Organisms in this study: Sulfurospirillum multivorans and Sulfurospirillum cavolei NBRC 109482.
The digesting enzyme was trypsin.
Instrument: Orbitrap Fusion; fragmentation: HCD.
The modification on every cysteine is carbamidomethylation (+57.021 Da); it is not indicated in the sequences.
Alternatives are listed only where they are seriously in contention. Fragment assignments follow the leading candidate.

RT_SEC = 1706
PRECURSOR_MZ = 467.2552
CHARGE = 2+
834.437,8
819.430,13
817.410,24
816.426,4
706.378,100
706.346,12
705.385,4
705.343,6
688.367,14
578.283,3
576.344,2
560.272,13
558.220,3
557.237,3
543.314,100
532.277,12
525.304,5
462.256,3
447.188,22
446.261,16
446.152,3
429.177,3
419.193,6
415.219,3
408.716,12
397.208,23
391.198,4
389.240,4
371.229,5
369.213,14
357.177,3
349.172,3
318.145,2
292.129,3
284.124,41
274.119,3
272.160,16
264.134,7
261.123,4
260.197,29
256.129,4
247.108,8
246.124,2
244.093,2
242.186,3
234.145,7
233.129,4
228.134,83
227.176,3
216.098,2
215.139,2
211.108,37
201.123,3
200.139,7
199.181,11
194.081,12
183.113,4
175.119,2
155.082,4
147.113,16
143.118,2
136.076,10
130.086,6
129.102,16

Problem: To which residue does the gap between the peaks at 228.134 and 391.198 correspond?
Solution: With a residue mass of 163.063, tyrosine (Y) matches the gap of 163.064.

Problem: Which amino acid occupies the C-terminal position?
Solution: Lysine, K.

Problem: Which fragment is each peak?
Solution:
  147.11 y1 +K
  260.20 y2 +I
  389.24 y3 +E
  446.26 y4 +G
  543.31 y5 +P
  272.16 y5(2+)
  706.38 y6 +Y
  834.44 y7 +Q
  228.13 b2 +VQ
  391.20 b3 +Y
  129.10 y1-18
  130.09 y1-17
  242.19 y2-18
  371.23 y3-18
  525.30 y5-18
  688.37 y6-18
  816.43 y7-18
  817.41 y7-17
  408.72 y7-18(2+)
  211.11 b2-17
  200.14 a2
  155.08 int(PG)
  233.13 int(YP-28)
  261.12 int(YP)
  264.13 int(QY-28)
  284.12 int(PGE)
  292.13 int(QY)
  318.15 int(YPG)
  397.21 int(PGEI)
  447.19 int(YPGE)
  136.08 imm Y

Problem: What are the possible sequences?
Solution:
* VQYPGEIK (prob. 0.99)

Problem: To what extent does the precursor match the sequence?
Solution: By calculation the m/z is 467.2556, which means an error of -0.9 ppm.

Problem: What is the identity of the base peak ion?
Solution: Peak m/z 543.314 -> y5: the last 5 residues (PGEIK), charge 1+.